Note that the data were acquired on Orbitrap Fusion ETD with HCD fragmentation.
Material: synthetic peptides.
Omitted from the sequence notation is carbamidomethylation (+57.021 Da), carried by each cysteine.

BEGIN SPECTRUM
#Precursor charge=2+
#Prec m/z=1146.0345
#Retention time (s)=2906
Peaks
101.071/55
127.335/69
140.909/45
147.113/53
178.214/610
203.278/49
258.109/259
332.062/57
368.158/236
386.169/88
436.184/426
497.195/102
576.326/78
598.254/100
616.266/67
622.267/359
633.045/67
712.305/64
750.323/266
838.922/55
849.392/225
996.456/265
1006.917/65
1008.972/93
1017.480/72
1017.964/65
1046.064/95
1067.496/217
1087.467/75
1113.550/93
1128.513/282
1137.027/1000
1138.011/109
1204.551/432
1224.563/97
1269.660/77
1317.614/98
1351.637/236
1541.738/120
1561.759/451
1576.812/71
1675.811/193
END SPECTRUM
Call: EQQETNPLFHAFVQWCEK
Match probability: 99%
Modified residues: only the fixed ones | Chemical formula: C103H147N27O31S | Bond coverage: 13 of 17 | Neutral mass: 2290.054 Da | Residues whose order the peaks leave open: E1-Q2, E4-T5, P7-L8, C16-E17
Annotated peaks: 147.113 is y1; 436.184 is y3; 622.267 is y4; 750.323 is y5; 849.392 is y6; 996.456 is y7; 1067.496 is y8; 1204.551 is y9; 1351.637 is y10; 1561.759 is y12; 1675.811 is y13; 1017.480 is y16^2; 258.109 is b2; 386.169 is b3; 616.266 is b5; 1224.563 is b10; 1541.738 is b13; 1008.972 is y16-NH3^2; 368.158 is b3-H2O; 497.195 is b4-H2O; 598.254 is b5-H2O; 1137.027 is prec-H2O^2; 101.071 is immonium Q